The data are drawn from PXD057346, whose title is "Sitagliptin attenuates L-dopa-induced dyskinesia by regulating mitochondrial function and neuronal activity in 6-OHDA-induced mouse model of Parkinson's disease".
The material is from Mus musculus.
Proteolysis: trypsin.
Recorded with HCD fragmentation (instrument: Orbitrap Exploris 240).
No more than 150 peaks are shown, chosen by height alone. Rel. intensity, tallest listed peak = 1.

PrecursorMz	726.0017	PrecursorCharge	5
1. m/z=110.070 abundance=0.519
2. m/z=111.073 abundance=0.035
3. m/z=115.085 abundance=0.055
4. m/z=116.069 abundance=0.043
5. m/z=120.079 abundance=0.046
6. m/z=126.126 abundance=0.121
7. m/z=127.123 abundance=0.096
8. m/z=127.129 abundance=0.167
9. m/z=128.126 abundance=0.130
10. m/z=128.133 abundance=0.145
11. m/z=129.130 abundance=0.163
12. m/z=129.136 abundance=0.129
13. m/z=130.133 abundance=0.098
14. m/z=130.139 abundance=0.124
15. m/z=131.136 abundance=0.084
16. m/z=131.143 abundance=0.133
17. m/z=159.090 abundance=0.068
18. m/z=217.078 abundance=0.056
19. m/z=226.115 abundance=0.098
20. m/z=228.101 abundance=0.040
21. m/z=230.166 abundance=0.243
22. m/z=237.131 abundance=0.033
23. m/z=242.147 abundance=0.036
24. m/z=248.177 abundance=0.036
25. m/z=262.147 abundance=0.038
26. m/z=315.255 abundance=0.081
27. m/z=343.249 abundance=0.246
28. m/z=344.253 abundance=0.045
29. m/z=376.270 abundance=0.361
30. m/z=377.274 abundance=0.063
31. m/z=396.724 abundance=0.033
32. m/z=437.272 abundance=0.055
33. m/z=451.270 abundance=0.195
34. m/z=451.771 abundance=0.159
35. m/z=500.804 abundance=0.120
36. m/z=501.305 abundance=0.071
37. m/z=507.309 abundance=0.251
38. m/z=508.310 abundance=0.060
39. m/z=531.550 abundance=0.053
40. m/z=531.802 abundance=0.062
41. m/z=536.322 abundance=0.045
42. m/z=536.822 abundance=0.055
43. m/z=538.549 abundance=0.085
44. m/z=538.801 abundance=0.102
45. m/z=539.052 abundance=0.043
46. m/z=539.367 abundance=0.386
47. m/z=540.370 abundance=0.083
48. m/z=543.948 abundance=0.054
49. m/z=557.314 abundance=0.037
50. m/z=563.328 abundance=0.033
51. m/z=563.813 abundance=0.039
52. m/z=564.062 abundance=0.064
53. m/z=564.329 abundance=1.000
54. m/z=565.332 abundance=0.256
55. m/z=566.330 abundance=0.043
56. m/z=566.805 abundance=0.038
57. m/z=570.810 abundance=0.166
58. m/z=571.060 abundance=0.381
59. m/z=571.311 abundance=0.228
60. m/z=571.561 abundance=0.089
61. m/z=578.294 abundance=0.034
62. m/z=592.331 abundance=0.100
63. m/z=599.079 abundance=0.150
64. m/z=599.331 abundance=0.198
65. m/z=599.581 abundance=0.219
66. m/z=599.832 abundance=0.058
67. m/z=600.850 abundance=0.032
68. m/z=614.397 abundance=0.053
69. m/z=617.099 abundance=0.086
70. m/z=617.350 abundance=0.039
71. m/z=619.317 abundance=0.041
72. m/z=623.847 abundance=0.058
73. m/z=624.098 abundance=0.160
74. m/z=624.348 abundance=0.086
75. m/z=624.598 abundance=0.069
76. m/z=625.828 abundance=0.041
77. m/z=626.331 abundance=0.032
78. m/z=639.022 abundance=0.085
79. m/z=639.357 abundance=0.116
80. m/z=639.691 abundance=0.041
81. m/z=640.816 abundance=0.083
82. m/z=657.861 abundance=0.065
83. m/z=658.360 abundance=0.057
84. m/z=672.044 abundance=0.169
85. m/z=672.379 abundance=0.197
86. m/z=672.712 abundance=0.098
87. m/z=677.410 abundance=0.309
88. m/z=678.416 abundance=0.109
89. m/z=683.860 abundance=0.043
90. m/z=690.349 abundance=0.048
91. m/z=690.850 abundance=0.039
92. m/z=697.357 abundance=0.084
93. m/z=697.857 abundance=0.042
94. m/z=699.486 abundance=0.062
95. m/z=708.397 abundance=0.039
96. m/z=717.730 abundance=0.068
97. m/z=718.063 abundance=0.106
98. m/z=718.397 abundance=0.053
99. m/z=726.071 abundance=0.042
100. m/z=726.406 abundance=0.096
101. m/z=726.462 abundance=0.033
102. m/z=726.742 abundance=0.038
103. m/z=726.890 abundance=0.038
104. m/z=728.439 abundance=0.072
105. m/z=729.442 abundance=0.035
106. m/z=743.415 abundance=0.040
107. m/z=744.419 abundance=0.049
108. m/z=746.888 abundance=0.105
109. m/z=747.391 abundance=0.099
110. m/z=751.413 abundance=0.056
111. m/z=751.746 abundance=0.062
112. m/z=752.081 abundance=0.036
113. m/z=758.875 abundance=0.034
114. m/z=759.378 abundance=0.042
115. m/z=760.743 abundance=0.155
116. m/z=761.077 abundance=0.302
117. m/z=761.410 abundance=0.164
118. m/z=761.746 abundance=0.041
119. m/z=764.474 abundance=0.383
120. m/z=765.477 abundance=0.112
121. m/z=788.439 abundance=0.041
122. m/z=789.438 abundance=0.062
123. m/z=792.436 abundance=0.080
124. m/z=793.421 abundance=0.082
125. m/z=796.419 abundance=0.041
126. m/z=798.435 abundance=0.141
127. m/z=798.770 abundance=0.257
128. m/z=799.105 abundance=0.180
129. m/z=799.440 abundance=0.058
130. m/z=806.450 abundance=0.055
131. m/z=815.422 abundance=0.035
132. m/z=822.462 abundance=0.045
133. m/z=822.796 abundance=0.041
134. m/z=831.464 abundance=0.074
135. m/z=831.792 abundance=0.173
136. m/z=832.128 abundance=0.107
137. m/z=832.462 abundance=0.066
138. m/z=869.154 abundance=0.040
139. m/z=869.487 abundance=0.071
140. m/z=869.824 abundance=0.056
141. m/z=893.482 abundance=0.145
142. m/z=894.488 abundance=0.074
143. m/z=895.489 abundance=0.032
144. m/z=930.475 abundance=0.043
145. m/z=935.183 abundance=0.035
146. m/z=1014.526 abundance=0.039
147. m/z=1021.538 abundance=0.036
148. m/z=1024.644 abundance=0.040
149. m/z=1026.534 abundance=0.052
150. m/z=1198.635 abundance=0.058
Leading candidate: (+229.16)-IPVPQHVAQDQDK(+229.16)VHELVLQSELGMK(+229.16) (99%)
Theoretical neutral mass: 3625.0270 Da
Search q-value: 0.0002
From protein: Probable leucine--tRNA ligase, mitochondrial (Lars2, Q8VDC0)
Position in protein: 852-877
Order not fixed by the main ion series: P2-V3, P4-Q5, Q9-D10, Q11-K13
Peak assignments: 110.070: imm(H), 111.073: imm(H) iso1, 126.126: reporter, 127.123: reporter, 127.129: reporter, 128.126: reporter, 128.133: reporter, 129.130: reporter, 129.136: reporter, 130.133: reporter, 130.139: reporter, 131.136: reporter, 131.143: reporter, 217.078: int(SE), 226.115: int(PQ), 230.166: cleaved tag, 237.131: int(HV), 242.147: int(LQ), 315.255: a1, 343.249: b1, 344.253: b1 iso1, 376.270: y1, 377.274: y1 iso1, 451.270: b6^2, 451.771: b6^2 iso1, 500.804: b7^2, 501.305: b7^2 iso1, 507.309: y2, 508.310: y2 iso1, 536.322: b8^2, 536.822: b8^2 iso1, 539.367: b3, 540.370: b3 iso1, 564.329: y3, 565.332: y3 iso1, 571.311: y13^3, 617.350: y9^2, 639.022: b13^3, 639.357: b13^3 iso1, 639.691: b13^3 iso2, 657.861: b10^2, 658.360: int(PVPQHV), 672.044: b14^3, 672.379: b14^3 iso1, 672.712: b14^3 iso2, 677.410: y4, 678.416: y4 iso1, 717.730: b15^3, 718.063: b15^3 iso1, 718.397: b15^3 iso2, 760.743: b16^3, 761.077: b16^3 iso1, 761.410: b16^3 iso2, 761.746: b16^3 iso3, 764.474: b5, 765.477: b5 iso1, 788.439: y5-H2O, 798.435: b17^3, 798.770: b17^3 iso1, 799.105: b17^3 iso2, 799.440: b17^3 iso3, 806.450: y5, 831.464: b18^3, 831.792: b18^3 iso1, 832.128: b18^3 iso2, 832.462: b18^3 iso3, 869.154: b19^3, 869.487: b19^3 iso1, 869.824: b19^3 iso2, 893.482: y6, 894.488: y6 iso1, 895.489: y6 iso2, 1021.538: y7